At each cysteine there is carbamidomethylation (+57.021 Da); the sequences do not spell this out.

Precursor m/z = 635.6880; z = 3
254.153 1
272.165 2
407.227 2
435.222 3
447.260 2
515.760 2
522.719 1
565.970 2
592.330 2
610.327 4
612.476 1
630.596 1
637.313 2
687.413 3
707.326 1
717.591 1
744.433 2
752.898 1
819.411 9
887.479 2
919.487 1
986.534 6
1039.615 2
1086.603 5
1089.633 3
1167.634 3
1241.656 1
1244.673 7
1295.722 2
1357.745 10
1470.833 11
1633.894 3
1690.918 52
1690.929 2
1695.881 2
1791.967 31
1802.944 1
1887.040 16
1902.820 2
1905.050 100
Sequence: ITGYIIK(+86.04)YEKPGSPPR
Match confidence: medium
Measured neutral mass: 1904.042 Da
Annotated peaks:
y6: 610.327
y9^2: 515.760
y10: 1244.673
y11: 1357.745
y12: 1470.833
y14: 1690.918
y15: 1791.967
b3: 272.165
b4: 435.222
b9: 1167.634
b10: 1295.722
b14: 1633.894
y6-H2O: 592.330
y15-H2O^2: 887.479
b3-H2O: 254.153
a4: 407.227
precursor: 1905.050
int(GYII): 447.260

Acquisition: The origin of the sample is Mus musculus. Sample details: material: kidney. Digestion was done with trypsin. Spectra were acquired on timsTOF Pro. Charge deconvolution was applied to those fragments whose charge was readable.